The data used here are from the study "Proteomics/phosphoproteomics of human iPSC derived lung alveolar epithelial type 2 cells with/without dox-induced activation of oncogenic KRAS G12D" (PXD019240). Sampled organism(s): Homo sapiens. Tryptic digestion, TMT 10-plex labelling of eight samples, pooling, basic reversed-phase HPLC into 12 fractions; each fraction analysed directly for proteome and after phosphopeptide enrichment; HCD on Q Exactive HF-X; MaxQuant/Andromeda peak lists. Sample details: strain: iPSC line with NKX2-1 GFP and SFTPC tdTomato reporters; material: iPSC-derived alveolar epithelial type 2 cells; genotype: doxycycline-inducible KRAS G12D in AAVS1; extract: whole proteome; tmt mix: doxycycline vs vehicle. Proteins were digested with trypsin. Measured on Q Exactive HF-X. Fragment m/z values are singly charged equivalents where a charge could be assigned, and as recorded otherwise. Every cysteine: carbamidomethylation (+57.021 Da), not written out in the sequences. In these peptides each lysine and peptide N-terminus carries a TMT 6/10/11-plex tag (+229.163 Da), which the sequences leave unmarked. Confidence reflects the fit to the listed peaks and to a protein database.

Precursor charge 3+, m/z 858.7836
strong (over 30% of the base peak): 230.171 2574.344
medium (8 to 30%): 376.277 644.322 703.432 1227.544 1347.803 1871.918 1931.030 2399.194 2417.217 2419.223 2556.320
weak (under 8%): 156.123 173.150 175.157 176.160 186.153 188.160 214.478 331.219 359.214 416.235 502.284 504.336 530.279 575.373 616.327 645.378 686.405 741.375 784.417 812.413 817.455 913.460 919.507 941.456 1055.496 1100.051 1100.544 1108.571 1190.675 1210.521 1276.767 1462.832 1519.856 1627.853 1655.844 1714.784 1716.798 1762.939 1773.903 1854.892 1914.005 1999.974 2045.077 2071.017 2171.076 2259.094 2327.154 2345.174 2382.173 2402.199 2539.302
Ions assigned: y1 = 376.28, y2 = 504.34, y3 = 575.37, y4 = 703.43, y6 = 919.51, y7 = 1276.77, y8 = 1347.80, y9 = 1462.83, y10 = 1519.86, y11(2+) = 817.46, y12 = 1762.94, y14 = 1931.03, y15 = 2045.08, y17(2+) = 1108.57, b1 = 359.21, b2 = 416.24, b3 = 530.28, b4 = 644.32, b5 = 741.38, b6 = 812.41, b7 = 941.46, b8 = 1055.50, b10 = 1227.54, b12 = 1655.84, b14 = 1871.92, b15 = 1999.97, b16 = 2071.02, b17(2+) = 1100.05, y4-NH3 = 686.41, y14-NH3 = 1914.01, b10-NH3 = 1210.52, b14-NH3 = 1854.89, a1 = 331.22, a3 = 502.28, a4 = 616.33, a6 = 784.42, a7 = 913.46, a12 = 1627.85, prec = 2574.34, int(DAKT) = 645.38, cleaved tag = 230.17, b17(2+) iso1 = 1100.54
Likeliest peptide: EGNNPAENGDAKTDQAQK
Conf.: 99%
Mods: only the fixed ones; Calculated mass: 2573.3290 Da